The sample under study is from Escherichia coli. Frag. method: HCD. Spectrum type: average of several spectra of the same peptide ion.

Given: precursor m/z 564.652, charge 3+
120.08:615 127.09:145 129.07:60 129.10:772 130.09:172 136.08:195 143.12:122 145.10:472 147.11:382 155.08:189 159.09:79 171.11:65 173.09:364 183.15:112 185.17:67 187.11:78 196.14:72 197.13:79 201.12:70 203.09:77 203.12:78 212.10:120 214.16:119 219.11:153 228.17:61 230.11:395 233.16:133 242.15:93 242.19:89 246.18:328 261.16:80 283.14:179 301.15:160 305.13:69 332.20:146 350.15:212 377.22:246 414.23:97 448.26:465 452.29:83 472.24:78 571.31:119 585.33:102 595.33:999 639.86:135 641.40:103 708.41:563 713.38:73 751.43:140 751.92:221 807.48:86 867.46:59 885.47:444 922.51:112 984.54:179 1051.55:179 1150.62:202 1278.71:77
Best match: ATQIKVEDVLFAMVK, confident
Formula: C77H130N18O22S; Monoisotopic mass: 1690.9328 Da; Cleavages seen: 13 of 14; Protein: Uncharacterized protein YjbR (yjbR, P0AF50); Location: 26-40; Order taken from the database: A1-T2
Fragment annotation: 120.08 (imm F), 129.10 (y1-H2O), 130.09 (y1-NH3), 145.10 (a2), 147.11 (y1), 155.08 (b2-H2O), 173.09 (b2), 203.09 (int AM), 212.10 (int TQ-H2O), 214.16 (int QI-CO), 219.11 (int FA), 228.17 (y2-H2O), 230.11 (int TQ), 233.16 (int LF-CO), 242.15 (int QI), 242.19 (int IK), 246.18 (y2), 261.16 (int LF), 283.14 (b3-H2O), 301.15 (b3), 332.20 (int LFA), 350.15 (int FAM), 377.22 (y3), 414.23 (b4), 448.26 (y4), 472.24 (int KVED), 595.33 (y5), 639.86 (y11++), 641.40 (b6), 708.41 (y6), 751.43 (y13-H2O++), 751.92 (y13-NH3++), 807.48 (y7), 867.46 (b8-H2O), 885.47 (b8), 922.51 (y8), 984.54 (b9), 1051.55 (y9), 1150.62 (y10), 1278.71 (y11)